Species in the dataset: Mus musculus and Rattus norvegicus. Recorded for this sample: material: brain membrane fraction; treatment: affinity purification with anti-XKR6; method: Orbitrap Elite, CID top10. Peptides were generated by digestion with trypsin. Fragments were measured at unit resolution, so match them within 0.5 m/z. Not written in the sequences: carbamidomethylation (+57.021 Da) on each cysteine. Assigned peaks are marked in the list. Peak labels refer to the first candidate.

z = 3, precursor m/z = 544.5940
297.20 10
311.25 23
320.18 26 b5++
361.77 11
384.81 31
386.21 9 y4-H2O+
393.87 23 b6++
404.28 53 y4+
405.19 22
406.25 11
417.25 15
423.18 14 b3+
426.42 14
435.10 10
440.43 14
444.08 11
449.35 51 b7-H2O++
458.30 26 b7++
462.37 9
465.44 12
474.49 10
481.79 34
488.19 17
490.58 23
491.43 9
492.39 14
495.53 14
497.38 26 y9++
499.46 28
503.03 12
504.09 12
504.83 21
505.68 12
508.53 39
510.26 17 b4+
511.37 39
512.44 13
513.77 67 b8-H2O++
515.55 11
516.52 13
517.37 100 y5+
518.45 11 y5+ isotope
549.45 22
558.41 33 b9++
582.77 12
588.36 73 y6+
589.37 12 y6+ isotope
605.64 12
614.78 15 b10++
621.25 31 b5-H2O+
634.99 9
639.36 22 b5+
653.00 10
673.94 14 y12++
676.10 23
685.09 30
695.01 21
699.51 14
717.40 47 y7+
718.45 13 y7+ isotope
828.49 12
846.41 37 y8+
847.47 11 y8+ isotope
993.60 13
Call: ERHSEM(ox)EEAIGTVK, very high, 99%
PTMs: oxidation on M6; Formula: C66H110N20O26S; Theoretical neutral mass: 1630.7621 Da; Mass error: -1.2 ppm; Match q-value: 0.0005; Species: Mus musculus; Neutral mass: 1630.760 Da; Order taken from the database: E1-R2, G11-K14